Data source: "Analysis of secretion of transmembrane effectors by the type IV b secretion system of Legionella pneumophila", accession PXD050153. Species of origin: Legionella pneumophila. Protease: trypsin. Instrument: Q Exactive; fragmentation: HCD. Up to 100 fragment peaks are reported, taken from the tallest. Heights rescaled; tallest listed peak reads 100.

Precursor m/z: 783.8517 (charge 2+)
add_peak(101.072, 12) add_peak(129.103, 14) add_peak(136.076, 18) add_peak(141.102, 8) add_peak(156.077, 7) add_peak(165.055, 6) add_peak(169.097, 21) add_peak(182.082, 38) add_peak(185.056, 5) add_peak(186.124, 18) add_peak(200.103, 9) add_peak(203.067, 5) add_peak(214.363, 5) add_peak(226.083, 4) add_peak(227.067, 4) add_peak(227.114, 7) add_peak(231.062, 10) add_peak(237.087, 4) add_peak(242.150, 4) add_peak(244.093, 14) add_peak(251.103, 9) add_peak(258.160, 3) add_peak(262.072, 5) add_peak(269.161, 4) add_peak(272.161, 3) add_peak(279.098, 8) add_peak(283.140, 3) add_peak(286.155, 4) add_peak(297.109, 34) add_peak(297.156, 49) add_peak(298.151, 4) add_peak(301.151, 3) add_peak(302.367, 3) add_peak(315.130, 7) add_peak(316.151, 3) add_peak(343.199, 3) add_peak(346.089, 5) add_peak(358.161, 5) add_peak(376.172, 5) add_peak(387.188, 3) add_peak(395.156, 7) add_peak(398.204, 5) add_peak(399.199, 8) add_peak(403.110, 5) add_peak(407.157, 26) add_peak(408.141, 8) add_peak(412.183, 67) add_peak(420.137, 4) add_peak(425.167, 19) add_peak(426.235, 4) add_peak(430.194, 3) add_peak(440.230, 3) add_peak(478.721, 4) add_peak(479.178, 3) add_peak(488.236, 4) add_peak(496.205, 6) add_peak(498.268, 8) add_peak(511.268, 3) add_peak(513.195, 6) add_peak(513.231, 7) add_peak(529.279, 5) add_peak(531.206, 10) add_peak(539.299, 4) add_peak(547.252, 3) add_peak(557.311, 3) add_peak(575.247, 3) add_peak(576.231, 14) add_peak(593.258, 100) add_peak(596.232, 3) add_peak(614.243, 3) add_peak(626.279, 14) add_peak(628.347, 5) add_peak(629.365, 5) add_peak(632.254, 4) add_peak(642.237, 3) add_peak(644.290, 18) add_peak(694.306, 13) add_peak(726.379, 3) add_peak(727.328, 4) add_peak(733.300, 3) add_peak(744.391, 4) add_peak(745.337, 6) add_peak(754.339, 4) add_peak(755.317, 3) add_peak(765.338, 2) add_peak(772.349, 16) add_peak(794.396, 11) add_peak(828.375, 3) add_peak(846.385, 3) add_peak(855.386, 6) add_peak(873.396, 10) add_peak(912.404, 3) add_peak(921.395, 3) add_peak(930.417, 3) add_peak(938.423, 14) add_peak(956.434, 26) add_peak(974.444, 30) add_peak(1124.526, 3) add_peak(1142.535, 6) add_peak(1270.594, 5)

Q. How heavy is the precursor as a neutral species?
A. 1565.689 Da = 2 × (m/z − 1.00728).

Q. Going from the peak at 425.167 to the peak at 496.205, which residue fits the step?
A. Measured gap 71.038 versus residue mass 71.037: a match to alanine (A).

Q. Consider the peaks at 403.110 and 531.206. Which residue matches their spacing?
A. The distance between the peaks is 128.096, which fits the residue mass of lysine (K), 128.095.

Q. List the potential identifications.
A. DDDGKLQTTPAQDY, very strong, 99%

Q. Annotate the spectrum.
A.
593.258: y5
412.183: PAQD internal
297.156: PAQ internal
182.082: y1
297.109: y2
974.444: b9
407.157: y3-H2O
956.434: b9-H2O
169.097: PA internal
425.167: y3
186.124: GK internal
136.076: immonium Y
644.290: b6
772.349: b7
576.231: y5-NH3
244.093: QD internal
626.279: b6-H2O
694.306: y6
101.072: immonium Q
531.206: b5
231.062: b2
873.396: b8
200.103: AQ internal
141.102: PA-CO internal
279.098: y2-H2O
408.141: y3-NH3
315.130: AQD internal
855.386: b8-H2O
1142.535: b11
513.195: b5-H2O
496.205: y4
346.089: b3
203.067: a2
403.110: b4
1270.594: b12
398.204: TPAQ internal
754.339: b7-H2O
242.150: LQ internal
478.721: b9-H2O 2+
343.199: LQT internal
301.151: DGK internal
575.247: y5-H2O
1124.526: b11-H2O
755.317: b7-NH3
479.178: y4-NH3